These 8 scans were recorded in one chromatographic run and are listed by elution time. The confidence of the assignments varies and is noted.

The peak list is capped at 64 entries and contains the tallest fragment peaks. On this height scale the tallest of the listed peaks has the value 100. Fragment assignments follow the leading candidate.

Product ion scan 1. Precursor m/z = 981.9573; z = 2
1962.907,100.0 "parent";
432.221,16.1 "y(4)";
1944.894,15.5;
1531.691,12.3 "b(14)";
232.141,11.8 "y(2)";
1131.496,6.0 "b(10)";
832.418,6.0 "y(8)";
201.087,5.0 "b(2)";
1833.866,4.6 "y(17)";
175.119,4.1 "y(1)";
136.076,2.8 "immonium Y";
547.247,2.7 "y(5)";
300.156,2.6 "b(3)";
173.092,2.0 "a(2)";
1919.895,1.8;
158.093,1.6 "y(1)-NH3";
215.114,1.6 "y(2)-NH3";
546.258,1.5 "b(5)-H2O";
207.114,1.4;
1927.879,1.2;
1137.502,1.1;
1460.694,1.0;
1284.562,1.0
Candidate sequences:
1) EAVYTVFPSDSVVDAEGR, carrying a sodium ion in place of a proton (+21.982 Da) at an undetermined site | about even
Precursor neutral mass: 1961.900 Da

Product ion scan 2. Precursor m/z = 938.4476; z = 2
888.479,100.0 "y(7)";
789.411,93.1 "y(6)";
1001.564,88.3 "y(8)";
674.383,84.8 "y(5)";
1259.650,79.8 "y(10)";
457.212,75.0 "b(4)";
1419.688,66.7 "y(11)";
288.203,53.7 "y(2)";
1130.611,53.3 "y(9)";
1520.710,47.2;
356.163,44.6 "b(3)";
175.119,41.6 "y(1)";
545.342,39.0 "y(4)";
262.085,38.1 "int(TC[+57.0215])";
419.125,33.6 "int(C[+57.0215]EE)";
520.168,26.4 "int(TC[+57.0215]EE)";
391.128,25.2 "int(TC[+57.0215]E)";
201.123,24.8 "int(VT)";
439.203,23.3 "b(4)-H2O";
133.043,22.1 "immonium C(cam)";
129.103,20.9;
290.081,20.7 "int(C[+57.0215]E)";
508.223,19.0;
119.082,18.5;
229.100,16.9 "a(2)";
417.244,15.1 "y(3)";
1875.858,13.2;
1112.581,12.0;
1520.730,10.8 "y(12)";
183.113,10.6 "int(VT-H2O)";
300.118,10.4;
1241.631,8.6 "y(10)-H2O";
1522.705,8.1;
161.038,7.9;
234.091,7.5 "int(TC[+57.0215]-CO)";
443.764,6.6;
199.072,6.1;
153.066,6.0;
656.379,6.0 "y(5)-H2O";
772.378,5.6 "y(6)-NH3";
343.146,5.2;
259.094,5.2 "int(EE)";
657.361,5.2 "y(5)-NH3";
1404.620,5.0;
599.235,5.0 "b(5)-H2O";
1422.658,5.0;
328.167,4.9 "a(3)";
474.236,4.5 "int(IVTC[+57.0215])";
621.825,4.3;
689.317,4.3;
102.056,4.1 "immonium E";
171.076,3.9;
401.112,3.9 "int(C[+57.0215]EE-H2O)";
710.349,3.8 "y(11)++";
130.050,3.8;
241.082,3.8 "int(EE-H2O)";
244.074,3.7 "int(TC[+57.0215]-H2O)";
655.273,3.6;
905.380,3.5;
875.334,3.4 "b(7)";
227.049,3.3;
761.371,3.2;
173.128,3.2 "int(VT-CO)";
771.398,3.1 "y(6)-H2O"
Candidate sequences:
1) C[+39.9949]IVTC[+57.0215]EELVDEKEIR | more likely than not
Precursor neutral mass: 1874.881 Da

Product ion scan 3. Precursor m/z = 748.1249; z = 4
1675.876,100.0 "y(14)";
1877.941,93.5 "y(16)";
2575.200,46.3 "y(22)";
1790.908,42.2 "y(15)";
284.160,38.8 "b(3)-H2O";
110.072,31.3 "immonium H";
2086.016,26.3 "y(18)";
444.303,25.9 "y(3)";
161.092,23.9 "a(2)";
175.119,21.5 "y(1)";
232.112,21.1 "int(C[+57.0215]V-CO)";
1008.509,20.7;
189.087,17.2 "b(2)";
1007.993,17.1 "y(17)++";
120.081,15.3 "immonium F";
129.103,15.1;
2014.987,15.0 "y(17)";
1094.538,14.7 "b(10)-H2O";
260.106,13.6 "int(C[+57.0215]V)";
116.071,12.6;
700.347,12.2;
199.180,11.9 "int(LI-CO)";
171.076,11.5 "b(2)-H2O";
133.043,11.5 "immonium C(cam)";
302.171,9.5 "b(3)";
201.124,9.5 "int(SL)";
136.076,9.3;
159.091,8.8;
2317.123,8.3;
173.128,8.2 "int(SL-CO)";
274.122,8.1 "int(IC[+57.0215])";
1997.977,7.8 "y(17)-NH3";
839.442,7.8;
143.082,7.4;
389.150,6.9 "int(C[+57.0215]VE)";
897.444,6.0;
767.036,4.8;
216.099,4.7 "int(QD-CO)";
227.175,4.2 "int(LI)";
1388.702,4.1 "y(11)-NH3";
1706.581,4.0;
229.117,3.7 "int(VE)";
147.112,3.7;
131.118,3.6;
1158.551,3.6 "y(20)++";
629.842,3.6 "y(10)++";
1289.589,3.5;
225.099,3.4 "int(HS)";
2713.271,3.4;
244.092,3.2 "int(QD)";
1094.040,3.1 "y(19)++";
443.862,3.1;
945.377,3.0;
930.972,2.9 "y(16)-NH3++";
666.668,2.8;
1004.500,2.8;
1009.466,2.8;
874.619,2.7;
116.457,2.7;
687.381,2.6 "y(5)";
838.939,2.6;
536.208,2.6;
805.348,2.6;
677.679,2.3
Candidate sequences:
1) TSLIC[+57.0215]VETAHSN[+0.9840]GNVFSIEELQDIRR | about even
2) TSLIC[+57.0215]VETAHSNGN[+0.9840]VFSIEELQDIRR | about even
Same sequence; the site is what is uncertain.
Precursor neutral mass: 2988.470 Da

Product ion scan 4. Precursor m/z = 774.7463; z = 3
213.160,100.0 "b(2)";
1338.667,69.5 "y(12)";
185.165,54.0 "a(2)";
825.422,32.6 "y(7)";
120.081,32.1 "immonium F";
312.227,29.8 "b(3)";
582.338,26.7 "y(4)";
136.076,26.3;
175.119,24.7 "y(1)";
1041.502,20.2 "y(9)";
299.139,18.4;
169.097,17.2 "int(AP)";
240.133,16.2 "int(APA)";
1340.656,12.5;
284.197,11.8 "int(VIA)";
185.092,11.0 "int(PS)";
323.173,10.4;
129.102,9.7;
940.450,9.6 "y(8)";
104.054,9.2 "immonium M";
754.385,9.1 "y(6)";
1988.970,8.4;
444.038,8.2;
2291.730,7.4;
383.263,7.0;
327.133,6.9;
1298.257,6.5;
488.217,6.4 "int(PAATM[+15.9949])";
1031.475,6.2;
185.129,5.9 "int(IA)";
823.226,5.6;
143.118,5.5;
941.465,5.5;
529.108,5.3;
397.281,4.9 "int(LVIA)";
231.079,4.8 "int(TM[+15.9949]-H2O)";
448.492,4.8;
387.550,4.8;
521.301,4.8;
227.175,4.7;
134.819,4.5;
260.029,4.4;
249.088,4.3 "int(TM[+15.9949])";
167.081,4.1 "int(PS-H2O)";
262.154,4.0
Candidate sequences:
1) VLVIAPAATM[+15.9949]PSITDAGDFIFR at M+1 | highly likely
Precursor neutral mass: 2321.217 Da (M+1 peak)

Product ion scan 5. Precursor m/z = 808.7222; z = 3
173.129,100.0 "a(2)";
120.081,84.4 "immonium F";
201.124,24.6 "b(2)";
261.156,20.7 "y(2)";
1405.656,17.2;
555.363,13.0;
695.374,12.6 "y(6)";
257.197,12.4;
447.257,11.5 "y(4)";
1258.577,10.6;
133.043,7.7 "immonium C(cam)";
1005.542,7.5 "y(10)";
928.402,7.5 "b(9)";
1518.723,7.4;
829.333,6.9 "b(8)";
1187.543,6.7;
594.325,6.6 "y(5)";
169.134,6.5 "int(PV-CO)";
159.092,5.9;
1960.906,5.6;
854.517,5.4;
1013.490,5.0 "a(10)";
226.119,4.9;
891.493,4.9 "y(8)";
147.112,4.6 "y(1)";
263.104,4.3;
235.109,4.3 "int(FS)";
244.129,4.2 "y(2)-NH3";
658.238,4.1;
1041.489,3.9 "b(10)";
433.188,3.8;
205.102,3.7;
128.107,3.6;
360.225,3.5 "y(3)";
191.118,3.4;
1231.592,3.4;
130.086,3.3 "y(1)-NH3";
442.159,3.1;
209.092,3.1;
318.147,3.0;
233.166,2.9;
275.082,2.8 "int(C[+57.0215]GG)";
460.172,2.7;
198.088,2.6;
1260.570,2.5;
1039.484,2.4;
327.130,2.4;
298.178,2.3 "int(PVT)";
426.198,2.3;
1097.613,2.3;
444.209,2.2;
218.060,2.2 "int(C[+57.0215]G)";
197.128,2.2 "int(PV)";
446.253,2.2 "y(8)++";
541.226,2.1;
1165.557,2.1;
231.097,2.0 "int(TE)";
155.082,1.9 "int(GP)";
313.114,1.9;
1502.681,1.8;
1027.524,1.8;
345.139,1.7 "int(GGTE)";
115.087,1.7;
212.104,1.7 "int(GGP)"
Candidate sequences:
1) SLFDGGTEVIFAC[+57.0215]GGPVTFSVNK plus a sodium ion in place of a proton (+21.982 Da), site not determined | highly likely
Precursor neutral mass: 2423.145 Da

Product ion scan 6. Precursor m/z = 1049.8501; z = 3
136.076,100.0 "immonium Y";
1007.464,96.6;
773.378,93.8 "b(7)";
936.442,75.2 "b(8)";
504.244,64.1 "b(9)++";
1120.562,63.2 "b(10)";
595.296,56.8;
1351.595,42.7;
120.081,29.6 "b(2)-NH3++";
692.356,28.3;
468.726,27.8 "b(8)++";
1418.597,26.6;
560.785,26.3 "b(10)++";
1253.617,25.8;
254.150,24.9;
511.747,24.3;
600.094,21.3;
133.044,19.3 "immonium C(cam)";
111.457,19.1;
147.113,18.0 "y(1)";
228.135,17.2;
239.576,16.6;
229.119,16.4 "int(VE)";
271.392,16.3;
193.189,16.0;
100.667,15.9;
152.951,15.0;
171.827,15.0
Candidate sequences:
1) RVESATEYALC[+57.0215]AVEAGTFTGEIVVLDM[+15.9949]AK at M+1 | about even
Precursor neutral mass: 3146.528 Da (M+1 peak)

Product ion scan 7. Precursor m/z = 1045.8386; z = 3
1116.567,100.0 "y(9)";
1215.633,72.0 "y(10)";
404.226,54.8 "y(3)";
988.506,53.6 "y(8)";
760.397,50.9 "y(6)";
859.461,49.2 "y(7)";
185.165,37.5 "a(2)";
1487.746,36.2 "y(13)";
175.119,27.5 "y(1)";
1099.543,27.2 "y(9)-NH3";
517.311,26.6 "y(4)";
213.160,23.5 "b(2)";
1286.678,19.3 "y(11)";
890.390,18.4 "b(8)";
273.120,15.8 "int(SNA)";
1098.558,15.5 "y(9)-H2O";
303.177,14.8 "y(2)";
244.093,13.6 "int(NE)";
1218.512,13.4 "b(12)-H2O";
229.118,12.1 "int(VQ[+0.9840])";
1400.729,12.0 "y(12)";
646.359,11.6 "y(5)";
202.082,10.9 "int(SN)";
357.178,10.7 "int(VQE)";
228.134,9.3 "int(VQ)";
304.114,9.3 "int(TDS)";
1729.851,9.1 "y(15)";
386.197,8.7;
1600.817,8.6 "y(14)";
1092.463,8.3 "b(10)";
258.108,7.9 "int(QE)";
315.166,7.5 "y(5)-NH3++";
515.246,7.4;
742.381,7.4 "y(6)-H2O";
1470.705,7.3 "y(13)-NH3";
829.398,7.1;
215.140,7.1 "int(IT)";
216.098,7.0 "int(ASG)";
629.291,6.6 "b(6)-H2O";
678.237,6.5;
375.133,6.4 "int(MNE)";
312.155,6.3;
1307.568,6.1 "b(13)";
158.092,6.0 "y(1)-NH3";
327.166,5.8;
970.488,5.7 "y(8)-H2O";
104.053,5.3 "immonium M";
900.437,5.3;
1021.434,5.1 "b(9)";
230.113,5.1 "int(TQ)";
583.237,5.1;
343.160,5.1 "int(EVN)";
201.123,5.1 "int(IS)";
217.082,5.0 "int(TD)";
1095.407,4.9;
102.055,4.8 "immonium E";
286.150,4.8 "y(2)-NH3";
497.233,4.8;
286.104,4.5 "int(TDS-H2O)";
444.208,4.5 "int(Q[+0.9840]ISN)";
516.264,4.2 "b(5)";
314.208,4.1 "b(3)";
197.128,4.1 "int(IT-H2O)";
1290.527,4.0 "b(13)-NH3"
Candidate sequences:
1) VITDSMNEMASGAVQ[+0.9840]ISNAVQEVNEITQR | more likely than not
2) VITDSMNEMASGAVQISNAVQEVNEITQR at M+1 | less likely
Either deamidation, or the instrument picked a heavier isotope.
Precursor neutral mass: 3134.494 Da

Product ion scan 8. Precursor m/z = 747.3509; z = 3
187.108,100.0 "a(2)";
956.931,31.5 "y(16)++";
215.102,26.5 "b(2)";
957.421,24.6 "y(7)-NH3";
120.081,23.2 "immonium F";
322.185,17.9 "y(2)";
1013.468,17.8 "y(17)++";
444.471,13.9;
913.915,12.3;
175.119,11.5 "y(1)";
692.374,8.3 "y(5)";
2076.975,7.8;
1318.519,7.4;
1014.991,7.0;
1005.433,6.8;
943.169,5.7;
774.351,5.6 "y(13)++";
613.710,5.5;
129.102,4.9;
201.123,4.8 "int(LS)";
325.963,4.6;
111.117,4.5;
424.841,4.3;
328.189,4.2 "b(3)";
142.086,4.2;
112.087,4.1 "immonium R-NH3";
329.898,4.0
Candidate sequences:
1) DVLSFMSASLQSEMLQEFR with a sodium ion in place of a proton (+21.982 Da); the site is not settled | about even
Precursor neutral mass: 2239.031 Da

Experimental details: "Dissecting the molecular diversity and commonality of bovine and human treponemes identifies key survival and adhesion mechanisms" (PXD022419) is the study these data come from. Sample details: material: cell pellet. Proteins were proteolysed with trypsin. The mass spectrometer used for acquisition was Q Exactive.